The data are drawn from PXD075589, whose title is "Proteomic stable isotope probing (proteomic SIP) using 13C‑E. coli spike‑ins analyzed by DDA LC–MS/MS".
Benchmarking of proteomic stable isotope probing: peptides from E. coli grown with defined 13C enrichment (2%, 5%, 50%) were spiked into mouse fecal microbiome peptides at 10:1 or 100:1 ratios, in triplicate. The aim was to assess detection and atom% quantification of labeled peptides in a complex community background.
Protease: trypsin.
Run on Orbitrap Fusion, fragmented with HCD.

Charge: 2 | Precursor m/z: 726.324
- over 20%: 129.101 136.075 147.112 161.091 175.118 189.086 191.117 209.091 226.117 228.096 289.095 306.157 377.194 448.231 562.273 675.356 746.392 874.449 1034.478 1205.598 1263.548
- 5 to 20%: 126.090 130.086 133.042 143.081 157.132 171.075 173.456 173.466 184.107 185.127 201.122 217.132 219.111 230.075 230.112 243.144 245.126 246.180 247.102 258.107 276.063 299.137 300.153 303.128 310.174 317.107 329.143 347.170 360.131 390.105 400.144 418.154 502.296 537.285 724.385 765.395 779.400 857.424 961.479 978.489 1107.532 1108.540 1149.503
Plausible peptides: {"TSGGDC(+57.02)QALNAAMR": "near certain"}
Modified residues: carbamidomethylation on C6
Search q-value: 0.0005
Observed mass: 1450.633 Da
Termini: one end was not made by the enzyme
Order not shown by the fragments: T1-S2
Fragment ions: 175.118 y1, 306.157 y2, 377.194 y3, 448.231 y4, 562.273 y5, 675.356 y6, 746.392 y7, 874.449 y8, 1034.478 y9, 1149.503 y10, 1263.548 y12, 189.086 b2, 303.128 b4, 418.154 b5, 857.424 y8-NH3, 171.075 b2-H2O, 228.096 b3-H2O, 400.144 b5-H2O, 161.091 a2, 143.081 int AA, 157.132 int AL-CO, 185.127 int AL, 230.075 int GGD, 276.063 int DC(+57.02), 289.095 int C(+57.02)Q, 317.107 int SGGD, 360.131 int C(+57.02)QA, 390.105 int GGDC(+57.02), 133.042 imm(C(cam))